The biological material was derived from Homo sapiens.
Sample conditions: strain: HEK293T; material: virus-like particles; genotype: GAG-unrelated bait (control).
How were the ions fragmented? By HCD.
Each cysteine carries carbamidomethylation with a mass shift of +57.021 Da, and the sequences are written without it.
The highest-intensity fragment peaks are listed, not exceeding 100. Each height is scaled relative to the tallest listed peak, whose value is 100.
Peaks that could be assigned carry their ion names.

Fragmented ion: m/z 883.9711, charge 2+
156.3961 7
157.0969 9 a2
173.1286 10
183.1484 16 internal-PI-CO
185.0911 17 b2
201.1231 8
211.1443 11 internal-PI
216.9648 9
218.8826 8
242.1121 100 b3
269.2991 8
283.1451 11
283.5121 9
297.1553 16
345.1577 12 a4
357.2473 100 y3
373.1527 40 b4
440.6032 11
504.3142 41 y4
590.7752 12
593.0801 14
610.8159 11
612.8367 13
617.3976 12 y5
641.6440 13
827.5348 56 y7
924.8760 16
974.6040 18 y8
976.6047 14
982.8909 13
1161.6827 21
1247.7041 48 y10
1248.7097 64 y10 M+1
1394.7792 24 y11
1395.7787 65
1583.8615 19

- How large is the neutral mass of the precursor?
  Evaluating 2 × (m/z − 1.00728) gives 1765.928 Da.

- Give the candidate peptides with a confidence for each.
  {"SPGMFSWFPILFPIK": "99%"}

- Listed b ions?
  b2, b3 and b4.

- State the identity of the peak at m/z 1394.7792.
  m/z 1394.7792 is y11: the last 11 residues (FSWFPILFPIK), charge 1+.